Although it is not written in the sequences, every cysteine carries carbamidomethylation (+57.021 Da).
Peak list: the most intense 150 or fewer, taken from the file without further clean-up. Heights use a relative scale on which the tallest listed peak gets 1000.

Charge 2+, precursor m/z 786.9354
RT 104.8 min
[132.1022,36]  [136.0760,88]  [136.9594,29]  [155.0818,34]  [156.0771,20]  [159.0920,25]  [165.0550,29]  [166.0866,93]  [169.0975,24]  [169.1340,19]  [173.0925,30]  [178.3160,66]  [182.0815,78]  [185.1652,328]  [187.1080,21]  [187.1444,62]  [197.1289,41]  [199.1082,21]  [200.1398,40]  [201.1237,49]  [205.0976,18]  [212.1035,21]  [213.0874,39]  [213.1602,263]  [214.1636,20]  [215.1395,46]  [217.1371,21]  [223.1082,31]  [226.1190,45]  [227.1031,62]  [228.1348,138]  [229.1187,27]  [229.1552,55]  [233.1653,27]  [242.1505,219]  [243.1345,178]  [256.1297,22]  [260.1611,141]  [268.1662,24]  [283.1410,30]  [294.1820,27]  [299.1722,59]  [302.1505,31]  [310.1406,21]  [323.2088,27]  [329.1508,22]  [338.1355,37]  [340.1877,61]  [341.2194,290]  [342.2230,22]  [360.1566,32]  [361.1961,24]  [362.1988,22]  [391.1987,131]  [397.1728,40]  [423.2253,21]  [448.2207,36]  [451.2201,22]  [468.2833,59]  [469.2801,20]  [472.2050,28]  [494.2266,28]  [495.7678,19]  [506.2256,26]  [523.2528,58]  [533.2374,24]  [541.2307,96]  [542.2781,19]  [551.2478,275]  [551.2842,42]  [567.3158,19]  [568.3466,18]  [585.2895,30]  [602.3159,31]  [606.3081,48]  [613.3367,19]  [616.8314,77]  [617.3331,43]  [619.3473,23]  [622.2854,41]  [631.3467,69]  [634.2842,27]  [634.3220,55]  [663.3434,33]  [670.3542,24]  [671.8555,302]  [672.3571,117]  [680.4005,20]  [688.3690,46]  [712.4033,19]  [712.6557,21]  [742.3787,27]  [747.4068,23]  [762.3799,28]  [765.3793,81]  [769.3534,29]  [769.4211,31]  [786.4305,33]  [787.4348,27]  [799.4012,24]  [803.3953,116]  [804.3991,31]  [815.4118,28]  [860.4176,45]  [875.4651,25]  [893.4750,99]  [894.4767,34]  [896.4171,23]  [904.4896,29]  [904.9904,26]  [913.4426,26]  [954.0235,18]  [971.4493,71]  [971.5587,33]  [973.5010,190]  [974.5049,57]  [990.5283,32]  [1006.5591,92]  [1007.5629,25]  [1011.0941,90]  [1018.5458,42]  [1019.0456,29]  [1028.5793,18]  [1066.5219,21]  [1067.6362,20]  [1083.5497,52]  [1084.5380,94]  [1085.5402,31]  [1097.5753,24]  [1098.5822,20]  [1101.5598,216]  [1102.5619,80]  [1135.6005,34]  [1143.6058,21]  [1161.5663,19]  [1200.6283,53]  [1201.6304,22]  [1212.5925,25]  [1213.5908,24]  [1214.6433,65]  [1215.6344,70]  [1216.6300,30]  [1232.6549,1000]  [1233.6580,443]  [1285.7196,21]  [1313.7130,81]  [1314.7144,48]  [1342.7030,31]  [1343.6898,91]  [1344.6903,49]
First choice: IVQPELKYGDGIQL (confident, 99%)
Monoisotopic mass: 1571.8559 Da
Explained intensity: 56%
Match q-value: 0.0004
Precursor neutral mass: 1571.856 Da
Order taken from the database: I1-V2
Peak identities: 132.1022 is y1; 260.1611 is y2; 602.3159 is y6; 765.3793 is y7; 893.4750 is y8; 1006.5591 is y9; 1135.6005 is y10; 1232.6549 is y11; 616.8314 is y11²⁺; 213.1602 is b2; 341.2194 is b3; 567.3158 is b5; 680.4005 is b6; 971.5587 is b8; 1028.5793 is b9; 1143.6058 is b10; 1200.6283 is b11; 1313.7130 is b12; 242.1505 is y2-H2O; 243.1345 is y2-NH3; 585.2895 is y6-NH3; 875.4651 is y8-H2O; 1214.6433 is y11-H2O; 1215.6344 is y11-NH3; 1342.7030 is y12-H2O; 1343.6898 is y12-NH3; 671.8555 is y12-H2O²⁺; 323.2088 is b3-H2O; 185.1652 is a2; 1285.7196 is a12; 199.1082 is internal-PE-CO; 200.1398 is internal-VQ-CO; 226.1190 is internal-QP; 227.1031 is internal-PE; 228.1348 is internal-VQ; 299.1722 is internal-GIQ; 340.1877 is internal-PEL; 468.2833 is internal-PELK; 631.3467 is internal-PELKY; 688.3690 is internal-PELKYG; 136.0760 is imm. Y; 214.1636 is b2+i; 342.2230 is b3+i; 617.3331 is y11²⁺+i; 672.3571 is y12-H2O²⁺+i; 894.4767 is y8+i; 1007.5629 is y9+i; 1201.6304 is b11+i; 1216.6300 is y11-NH3+i; 1233.6580 is y11+i; 1314.7144 is b12+i; 1344.6903 is y12-NH3+i

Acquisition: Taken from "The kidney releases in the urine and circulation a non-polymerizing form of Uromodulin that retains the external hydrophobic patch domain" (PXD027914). Species: Homo sapiens. Recorded for this sample: method: Orbitrap Fusion Lumos, chymotrypsin digest, EThcD. The proteins had been digested by chymotrypsin. Fragmentation | HCD.